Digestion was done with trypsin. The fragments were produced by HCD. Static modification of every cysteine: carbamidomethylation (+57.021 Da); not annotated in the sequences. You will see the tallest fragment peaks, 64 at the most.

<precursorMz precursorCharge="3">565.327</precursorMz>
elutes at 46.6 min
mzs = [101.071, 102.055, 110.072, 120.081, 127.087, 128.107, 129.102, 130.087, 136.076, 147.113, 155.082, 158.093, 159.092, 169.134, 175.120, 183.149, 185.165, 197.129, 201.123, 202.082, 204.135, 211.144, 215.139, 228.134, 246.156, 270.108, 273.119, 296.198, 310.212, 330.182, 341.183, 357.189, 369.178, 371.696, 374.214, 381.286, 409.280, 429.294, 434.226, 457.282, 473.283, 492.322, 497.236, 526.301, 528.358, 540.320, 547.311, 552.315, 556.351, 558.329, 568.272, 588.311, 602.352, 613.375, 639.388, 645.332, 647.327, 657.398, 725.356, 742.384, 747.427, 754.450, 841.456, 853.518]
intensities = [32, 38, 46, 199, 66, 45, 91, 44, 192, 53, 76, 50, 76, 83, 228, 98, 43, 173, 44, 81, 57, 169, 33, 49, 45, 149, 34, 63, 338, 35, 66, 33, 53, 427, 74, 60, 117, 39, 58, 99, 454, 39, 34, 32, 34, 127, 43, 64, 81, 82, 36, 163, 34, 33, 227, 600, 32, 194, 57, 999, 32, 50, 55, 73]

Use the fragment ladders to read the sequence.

A neutral mass of 1692.959 Da follows from the precursor at m/z 565.327 with charge 3+.

y ladder as read from the C-terminus, with water plus a proton (19.018) as the base:
y1 175.120: +156.102 = R
y2 246.156: +71.036 = A
y3 374.214: +128.058 = Q
y4 473.283: +99.069 = V
y5 588.311: +115.028 = D
y6 645.332: +57.021 = G
y7 742.384: +97.052 = P
y8 841.456: +99.072 = V
From the last y ion up to MH+: 852.51 = unidentified residues

For the b series, read from the N-terminus and start from a proton (1.007):
b2 197.129: +196.122 = maybe P + V; order not shown
b3 310.212: +113.083 = L/I
b4 409.280: +99.068 = V
b5 556.351: +147.071 = F
b6 657.398: +101.047 = T
b7 754.450: +97.052 = P
b8 853.518: +99.068 = V

So far the sequence reads [gap 196.122]LVFTPVVPGDVQAR, with masses in place of the unread parts. Read L as L or I.

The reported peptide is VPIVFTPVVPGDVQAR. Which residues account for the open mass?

196.122 Da is VP, whose residues add up to 196.121.
Its calculated mass is 1692.956 Da, and the precursor gives 1692.959.

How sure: near certain
Interpreted peaks: 742.38 is y7, 645.33 is y6, 473.28 is y4, 371.70 is y7 2+, 310.21 is b3, 175.12 is y1, 639.39 is b6-H2O, 120.08 is immonium F, 657.40 is b6, 197.13 is b2, 211.14 is int(PI), 588.31 is y5, 270.11 is int(PGD), 409.28 is b4, 457.28 is int(PIVF), 183.15 is int(PI-CO), 169.13 is a2, 558.33 is int(PIVFT), 556.35 is b5, 155.08 is int(PG), 374.21 is y3, 853.52 is b8, 127.09 is int(PG-CO), 296.20 is int(PVV), 381.29 is a4, 725.36 is y7-NH3, 841.46 is y8, 369.18 is int(VPGD), 754.45 is b7, 158.09 is y1-NH3, 228.13 is int(VQ), 246.16 is y2, 568.27 is int(PGDVQA), 497.24 is int(PGDVQ), 528.36 is a5, 357.19 is y3-NH3, 101.07 is immonium Q
Probable second peptide in the scan: SNAAGALM[+15.9949]FATVITEGK (3+, m/z 566.29): 147.11 is y1, 202.08 is b2, 204.14 is y2, 273.12 is b3, 434.23 is y4, 547.31 is y5, 747.43 is y7